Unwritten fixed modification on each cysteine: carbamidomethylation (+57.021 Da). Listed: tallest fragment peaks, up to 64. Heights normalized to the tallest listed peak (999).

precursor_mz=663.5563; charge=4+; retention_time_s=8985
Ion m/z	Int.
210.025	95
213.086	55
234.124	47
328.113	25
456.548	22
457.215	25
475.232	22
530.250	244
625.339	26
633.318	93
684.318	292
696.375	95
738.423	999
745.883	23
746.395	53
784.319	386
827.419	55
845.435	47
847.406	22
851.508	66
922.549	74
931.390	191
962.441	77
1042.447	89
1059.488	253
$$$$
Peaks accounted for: 625.339 y5, 696.375 y6 +A, 827.419 y7 +M, 684.318 y12^2, 456.548 y12^3, 1042.447 b9, 234.124 a2
Top candidate: NFQQHCVAGIEPDAEQMAAHLER
How sure: 0.60
Close rivals: anything else (prob. 0.40)

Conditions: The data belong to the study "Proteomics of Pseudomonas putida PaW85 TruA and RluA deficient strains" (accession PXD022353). This sample is of Pseudomonas putida KT2440 origin. Recorded for this sample: strain: PaW85 (KT2440 isogenic); material: whole cells; genotype: rluA deletion; medium: M9 glucose + casamino acids; time: mid-log phase. Protease: trypsin. Source instrument: LTQ Orbitrap XL.